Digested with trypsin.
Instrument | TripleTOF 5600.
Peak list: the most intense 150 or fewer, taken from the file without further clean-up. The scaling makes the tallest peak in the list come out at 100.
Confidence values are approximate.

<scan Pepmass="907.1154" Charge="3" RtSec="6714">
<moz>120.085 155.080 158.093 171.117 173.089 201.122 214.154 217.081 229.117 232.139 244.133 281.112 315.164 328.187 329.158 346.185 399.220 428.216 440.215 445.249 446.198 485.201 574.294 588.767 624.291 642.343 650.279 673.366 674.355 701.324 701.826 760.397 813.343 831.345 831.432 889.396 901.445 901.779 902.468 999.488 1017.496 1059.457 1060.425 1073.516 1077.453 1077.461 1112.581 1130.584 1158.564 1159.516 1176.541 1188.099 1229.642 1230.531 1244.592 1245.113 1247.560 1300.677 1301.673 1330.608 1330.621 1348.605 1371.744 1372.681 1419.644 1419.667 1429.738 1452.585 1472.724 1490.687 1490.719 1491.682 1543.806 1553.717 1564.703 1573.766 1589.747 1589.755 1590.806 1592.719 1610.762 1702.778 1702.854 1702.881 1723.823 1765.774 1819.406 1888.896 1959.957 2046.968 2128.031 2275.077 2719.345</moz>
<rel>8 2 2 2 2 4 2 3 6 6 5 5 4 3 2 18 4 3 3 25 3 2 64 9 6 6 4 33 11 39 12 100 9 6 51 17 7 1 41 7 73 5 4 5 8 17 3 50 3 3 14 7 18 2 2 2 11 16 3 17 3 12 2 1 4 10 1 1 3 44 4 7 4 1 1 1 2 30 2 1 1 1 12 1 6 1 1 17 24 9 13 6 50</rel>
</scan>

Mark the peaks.
- 155.080: b2-H2O
- 158.093: y1-NH3
- 173.089: b2
- 201.122: int LD-CO
- 217.081: int SE
- 229.117: int LD
- 232.139: y2
- 315.164: int ATAA
- 328.187: int VLD
- 329.158: y3-NH3
- 346.185: y3
- 445.249: y4
- 485.201: b6-H2O
- 574.294: y5
- 642.343: y13-NH3 2+
- 650.279: b7
- 673.366: y6
- 760.397: y7
- 831.432: y8
- 901.445: parent-NH3 3+
- 901.779: parent-NH3 3+ isotope
- 902.468: y9
- 999.488: y10-H2O
- 1017.496: y10
- 1059.457: b11-H2O
- 1060.425: b11-NH3
- 1077.461: b11
- 1112.581: y11-H2O
- 1130.584: y11
- 1159.516: b12-NH3
- 1176.541: b12
- 1229.642: y12
- 1230.531: b13-NH3
- 1247.560: b13
- 1300.677: y13
- 1301.673: y13 isotope
- 1330.608: b14-H2O
- 1348.605: b14
- 1371.744: y14
- 1419.644: b15
- 1490.687: b16
- 1491.682: b16 isotope
- 1543.806: y16
- 1589.755: b17
- 1702.854: b18
- 1888.896: b20
- 1959.957: b21
- 2046.968: b22
- 2128.031: b23-H2O
- 2275.077: b24

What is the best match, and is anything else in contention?
1. TASEGGFQNNAVATAAVLDAASVEVNGR	confident, 99%

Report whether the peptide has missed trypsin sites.
It has none.

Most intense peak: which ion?
The m/z 760.397 peak is y7, meaning the last 7 residues (SVEVNGR), charge 1+.

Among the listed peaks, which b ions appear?
b2, b7, b11, b12, b13, b14, b15, b16, b17, b18, b20, b21, b22 and b24.